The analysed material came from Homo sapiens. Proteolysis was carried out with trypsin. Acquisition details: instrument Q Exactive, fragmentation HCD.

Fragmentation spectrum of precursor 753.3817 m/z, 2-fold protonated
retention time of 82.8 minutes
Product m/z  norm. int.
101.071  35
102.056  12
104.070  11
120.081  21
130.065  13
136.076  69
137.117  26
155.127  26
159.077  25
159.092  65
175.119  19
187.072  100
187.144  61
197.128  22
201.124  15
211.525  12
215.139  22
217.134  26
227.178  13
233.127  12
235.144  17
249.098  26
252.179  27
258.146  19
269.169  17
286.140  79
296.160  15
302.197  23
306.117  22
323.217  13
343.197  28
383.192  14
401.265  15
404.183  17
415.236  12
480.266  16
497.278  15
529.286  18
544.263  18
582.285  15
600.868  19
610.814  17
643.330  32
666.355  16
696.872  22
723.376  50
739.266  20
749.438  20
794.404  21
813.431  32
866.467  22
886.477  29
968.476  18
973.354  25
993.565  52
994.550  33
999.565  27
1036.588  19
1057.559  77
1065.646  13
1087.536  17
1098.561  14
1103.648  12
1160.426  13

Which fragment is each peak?
187.072: b2
286.140: b3
1057.559: y10
136.076: Imm-Y
993.565: y10-CH4SO
813.431: y8
643.330: y6
155.127: y1
137.117: y1-H2O
159.077: a2
120.081: Imm-F
749.438: y8-CH4SO
258.146: a3
529.286: y10++
544.263: y5
269.169: y2
610.814: y11++
480.266: y5-CH4SO
415.236: PFGI internal
102.056: Imm-E

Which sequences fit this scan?
GEVYPFGIVGM(ox)ANK(+8)
Assignment confidence: near certain, 99%

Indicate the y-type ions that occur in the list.
y1, y2, y5, y6, y8, y10 and y11.

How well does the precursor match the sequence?
From the calculated m/z, 753.3811, an error of +0.9 ppm follows.

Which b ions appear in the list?
b2 and b3.

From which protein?
Cold shock domain-containing protein E1 (CSDE1, O75534), residues 629 to 642.